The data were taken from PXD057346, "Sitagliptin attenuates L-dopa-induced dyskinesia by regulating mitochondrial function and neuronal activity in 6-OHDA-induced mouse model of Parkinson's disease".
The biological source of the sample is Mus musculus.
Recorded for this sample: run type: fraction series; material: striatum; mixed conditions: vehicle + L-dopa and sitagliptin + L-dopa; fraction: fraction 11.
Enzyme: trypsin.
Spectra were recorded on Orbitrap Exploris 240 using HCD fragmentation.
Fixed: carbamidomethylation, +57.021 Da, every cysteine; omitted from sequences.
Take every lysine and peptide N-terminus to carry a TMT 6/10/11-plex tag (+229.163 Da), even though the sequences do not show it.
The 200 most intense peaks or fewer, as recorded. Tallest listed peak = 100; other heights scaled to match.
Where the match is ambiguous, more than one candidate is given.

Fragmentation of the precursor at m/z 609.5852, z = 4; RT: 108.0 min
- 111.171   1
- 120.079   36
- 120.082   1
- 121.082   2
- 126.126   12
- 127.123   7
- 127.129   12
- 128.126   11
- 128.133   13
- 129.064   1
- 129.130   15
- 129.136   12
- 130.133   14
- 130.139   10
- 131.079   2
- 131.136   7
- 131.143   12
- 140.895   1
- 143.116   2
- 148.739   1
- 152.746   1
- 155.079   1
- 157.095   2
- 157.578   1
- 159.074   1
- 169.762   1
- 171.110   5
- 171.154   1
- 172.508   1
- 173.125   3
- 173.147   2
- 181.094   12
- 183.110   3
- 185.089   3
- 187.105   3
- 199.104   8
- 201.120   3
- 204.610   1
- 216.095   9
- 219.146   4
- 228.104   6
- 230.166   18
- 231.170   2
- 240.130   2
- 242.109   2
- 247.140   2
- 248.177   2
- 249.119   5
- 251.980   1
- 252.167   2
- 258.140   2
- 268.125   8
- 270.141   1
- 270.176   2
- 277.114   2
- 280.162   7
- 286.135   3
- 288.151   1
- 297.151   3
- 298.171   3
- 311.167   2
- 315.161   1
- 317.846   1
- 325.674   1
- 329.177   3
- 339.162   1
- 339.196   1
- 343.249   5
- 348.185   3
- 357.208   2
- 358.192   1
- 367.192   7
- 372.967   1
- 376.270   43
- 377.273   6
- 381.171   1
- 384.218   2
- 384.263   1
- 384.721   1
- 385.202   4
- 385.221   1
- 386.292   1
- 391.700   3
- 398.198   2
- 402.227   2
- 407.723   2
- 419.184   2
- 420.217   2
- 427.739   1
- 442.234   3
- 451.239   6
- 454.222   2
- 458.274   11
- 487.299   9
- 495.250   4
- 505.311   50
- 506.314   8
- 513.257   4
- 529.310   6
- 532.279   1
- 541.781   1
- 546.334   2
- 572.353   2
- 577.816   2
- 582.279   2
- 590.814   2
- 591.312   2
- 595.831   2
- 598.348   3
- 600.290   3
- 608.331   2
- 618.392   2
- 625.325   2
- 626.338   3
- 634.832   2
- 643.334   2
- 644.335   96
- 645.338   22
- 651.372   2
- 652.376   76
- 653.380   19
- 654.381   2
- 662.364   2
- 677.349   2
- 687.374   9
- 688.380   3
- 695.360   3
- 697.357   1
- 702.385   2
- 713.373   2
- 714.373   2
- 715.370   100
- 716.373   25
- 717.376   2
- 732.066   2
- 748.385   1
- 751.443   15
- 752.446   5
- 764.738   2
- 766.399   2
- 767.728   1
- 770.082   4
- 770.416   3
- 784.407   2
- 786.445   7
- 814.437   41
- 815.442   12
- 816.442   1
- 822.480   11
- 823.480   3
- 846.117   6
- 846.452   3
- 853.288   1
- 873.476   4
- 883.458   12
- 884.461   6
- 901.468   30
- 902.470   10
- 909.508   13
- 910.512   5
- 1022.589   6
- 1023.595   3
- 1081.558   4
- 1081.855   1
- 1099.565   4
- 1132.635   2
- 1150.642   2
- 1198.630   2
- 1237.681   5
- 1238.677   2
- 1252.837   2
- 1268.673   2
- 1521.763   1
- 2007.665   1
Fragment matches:
imm. F	120.079
imm. F isotope	121.082
reporter ion	126.126
reporter ion	127.123
reporter ion	127.129
reporter ion	128.126
reporter ion	128.133
reporter ion	129.130
reporter ion	129.136
reporter ion	130.133
reporter ion	130.139
internal SA-CO	131.079
reporter ion	131.136
reporter ion	131.143
internal AV-CO	143.116
internal SP-CO	157.095
internal SA	159.074
internal AV	171.110
internal TV-CO	173.125
internal PT-H2O	181.094
internal TV-H2O	183.110
internal SP	185.089
internal VS	187.105
internal PT	199.104
internal TV	201.120
internal SQ	216.095
internal VF-CO	219.146
tag ion	230.166
tag ion isotope	231.170
internal AVS-H2O	240.130
internal VF	247.140
internal FE-CO	249.119
internal AVS	258.140
internal TVS-H2O	270.141
internal FE	277.114
internal PTV-H2O	280.162
internal DAV	286.135
internal TVS	288.151
internal VSQ-H2O	297.151
internal PTV	298.171
internal SQL-H2O	311.167
internal VSQ	315.161
internal SQL	329.177
b1	343.249
y1	376.270
y1 isotope	377.273
internal VSPT	385.202
b2	458.274
y2-H2O	487.299
y2	505.311
y2 isotope	506.314
internal PTVSQ	513.257
b3	529.310
internal PTVSQL	626.338
b4	644.335
b4 isotope	645.338
y3	652.376
y3 isotope	653.380
y3 2nd isotope	654.381
a5	687.374
a5 isotope	688.380
b5-H2O	697.357
b5	715.370
b5 isotope	716.373
b5 2nd isotope	717.376
y4	751.443
y4 isotope	752.446
a6	786.445
b6	814.437
b6 isotope	815.442
b6 2nd isotope	816.442
y5	822.480
y5 isotope	823.480
a7	873.476
b7-H2O	883.458
b7-H2O isotope	884.461
b7	901.468
b7 isotope	902.470
y6	909.508
y6 isotope	910.512
y7	1022.589
y7 isotope	1023.595
b9-H2O	1081.558
b9	1099.565
y8-H2O	1132.635
y8	1150.642
b10	1198.630
y9	1237.681
y9 isotope	1238.677
First choice: LDADAVSPTVSQLSAVFEK
Est. probability: 0.99
Mods: only the fixed ones
Molecular formula: C103[13C]8H181N23[15N]2O35
Share of listed intensity explained: 85%
Bonds covered: 17 of 18
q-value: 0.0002
From protein: Neurabin-2 (Ppp1r9b, Q6R891)
Residues: 199-217
Neutral mass: 2434.312 Da